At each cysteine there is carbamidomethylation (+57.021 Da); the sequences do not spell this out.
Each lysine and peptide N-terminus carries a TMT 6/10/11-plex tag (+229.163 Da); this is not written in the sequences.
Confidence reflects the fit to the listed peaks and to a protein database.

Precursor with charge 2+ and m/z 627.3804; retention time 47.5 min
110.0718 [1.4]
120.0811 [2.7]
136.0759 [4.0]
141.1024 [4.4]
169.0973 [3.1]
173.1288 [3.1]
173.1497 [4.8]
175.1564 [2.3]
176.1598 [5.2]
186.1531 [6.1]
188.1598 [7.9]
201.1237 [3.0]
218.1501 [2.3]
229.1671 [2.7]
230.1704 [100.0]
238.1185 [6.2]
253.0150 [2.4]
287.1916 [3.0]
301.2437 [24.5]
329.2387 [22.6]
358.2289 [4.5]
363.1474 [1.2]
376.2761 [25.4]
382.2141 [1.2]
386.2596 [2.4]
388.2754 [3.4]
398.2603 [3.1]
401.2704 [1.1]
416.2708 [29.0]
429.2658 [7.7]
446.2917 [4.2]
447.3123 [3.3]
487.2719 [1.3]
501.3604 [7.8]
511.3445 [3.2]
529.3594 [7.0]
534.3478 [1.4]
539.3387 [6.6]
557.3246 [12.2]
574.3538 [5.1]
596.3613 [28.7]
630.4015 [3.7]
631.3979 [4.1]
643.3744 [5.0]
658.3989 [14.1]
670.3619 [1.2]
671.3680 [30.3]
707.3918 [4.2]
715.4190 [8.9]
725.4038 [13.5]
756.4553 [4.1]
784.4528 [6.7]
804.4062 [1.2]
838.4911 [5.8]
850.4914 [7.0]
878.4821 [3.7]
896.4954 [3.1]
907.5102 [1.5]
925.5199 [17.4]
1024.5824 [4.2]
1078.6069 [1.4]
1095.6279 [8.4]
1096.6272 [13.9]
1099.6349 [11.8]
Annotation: y1 at 376.2761, y2 at 539.3387, y3 at 596.3613, y4 at 725.4038, y5 at 838.4911, y6 at 925.5199, b1 at 329.2387, b2 at 416.2708, b3 at 529.3594, b4 at 658.3989, b5 at 715.4190, b6 at 878.4821, y4-18 at 707.3918, y6-18 at 907.5102, b2-18 at 398.2603, b3-18 at 511.3445, a1 at 301.2437, a2 at 388.2754, a3 at 501.3604, a4 at 630.4015, a6 at 850.4914, int(SI-28) at 173.1288, int(SI) at 201.1237, imm. Y at 136.0759, intact tag at 230.1704
Best candidate: VSIEGYK, confident
PTMs: only the fixed ones
Monoisotopic mass: 1252.7433 Da
Precursor error: +2.4 ppm
Explained intensity: 64%
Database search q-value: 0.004
From protein: Isocitrate dehydrogenase [NAD] subunit alpha, mitochondrial (Idh3a, Q9D6R2)
Location: 128-134
Species: Mus musculus
Measured neutral mass: 1252.746 Da
Specificity: one end was not made by the enzyme
Order not fixed by the main ion series: none

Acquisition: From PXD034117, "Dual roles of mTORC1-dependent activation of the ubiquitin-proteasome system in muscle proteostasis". Species sampled: Mus musculus. Sample conditions: material: skeletal muscle. Protease used: trypsin. Measured on Q Exactive HF.